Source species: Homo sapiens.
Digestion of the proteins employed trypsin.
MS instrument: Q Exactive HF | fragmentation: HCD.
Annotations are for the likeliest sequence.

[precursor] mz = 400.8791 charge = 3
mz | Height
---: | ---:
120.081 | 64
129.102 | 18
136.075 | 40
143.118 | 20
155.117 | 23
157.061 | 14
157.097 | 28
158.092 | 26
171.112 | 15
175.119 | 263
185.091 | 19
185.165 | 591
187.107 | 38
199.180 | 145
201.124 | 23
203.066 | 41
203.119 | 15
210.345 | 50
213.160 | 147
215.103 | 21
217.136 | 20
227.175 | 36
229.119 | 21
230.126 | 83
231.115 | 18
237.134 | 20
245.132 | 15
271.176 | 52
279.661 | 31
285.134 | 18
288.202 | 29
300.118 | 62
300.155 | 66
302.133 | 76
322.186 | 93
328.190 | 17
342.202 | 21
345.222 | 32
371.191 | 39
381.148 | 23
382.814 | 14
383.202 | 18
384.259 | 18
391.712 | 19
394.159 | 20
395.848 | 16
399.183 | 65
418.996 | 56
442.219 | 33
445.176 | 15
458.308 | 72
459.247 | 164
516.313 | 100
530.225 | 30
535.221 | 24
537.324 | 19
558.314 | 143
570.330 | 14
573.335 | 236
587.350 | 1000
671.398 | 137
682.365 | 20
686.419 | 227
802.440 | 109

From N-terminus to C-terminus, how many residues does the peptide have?
10 residues.

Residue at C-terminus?
Arginine (R)

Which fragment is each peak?
y1 (175.119), y2 (322.186), y3 (459.247), y3^2+ (230.126), y4 (558.314), y4^2+ (279.661), y5 (671.398), y6 (802.440), b2 (185.091), b3 (300.118), b4 (399.183), b5 (530.225), y1-17 (158.092), y3-17 (442.219), a2 (157.097), a4 (371.191), SDV internal (302.133), immonium F (120.081)

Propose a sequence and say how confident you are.
PSDVMLVHFR, near certain, 99%

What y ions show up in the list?
y1, y2, y3, y4, y5 and y6.